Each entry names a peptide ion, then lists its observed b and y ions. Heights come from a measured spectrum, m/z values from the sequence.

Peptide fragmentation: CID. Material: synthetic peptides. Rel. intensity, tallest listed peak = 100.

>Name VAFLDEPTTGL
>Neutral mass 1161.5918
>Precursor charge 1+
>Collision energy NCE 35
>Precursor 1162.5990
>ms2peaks
391.22	2 "y4"
488.27	100 "y5"
546.29	4 "b5"
617.31	15 "y6"
675.33	31 "b6"
732.34	12 "y7"
772.39	5 "b7"
845.43	20 "y8"
873.44	26 "b8"
974.48	89 "b9"
992.49	50 "y9"
1031.50	63 "b10"
1063.53	2 "y10"

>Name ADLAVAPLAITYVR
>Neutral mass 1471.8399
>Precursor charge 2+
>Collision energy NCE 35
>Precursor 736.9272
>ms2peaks
300.16	6 "b3"
371.19	9 "b4"
437.25	6 "y3"
466.78	2 "y8++"
470.26	29 "b5"
538.30	9 "y4"
541.30	44 "b6"
587.35	1 "y11++"
638.35	1 "b7"
643.90	3 "y12++"
651.38	6 "y5"
722.42	4 "y6"
751.43	3 "b8"
822.47	5 "b9"
835.50	1 "y7"
932.56	100 "y8"
935.56	8 "b10"
1003.59	76 "y9"
1036.60	6 "b11"
1102.66	21 "y10"
1173.70	4 "y11"
1298.74	3 "b13"

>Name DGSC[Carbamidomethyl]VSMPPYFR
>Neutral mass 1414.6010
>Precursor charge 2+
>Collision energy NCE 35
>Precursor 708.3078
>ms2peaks
322.19	2 "y2"
420.12	2 "b4"
485.25	1 "y3"
519.19	8 "b5"
578.77	4 "y9++"
582.30	3 "y4"
606.22	5 "b6"
622.28	1 "y10++"
650.79	2 "y11++"
679.36	100 "y5"
737.26	27 "b7"
810.40	10 "y6"
834.31	2 "b8"
897.43	31 "y7"
931.36	2 "b9"
996.50	5 "y8"
1094.43	3 "b10"
1156.53	2 "y9"
1241.50	2 "b11"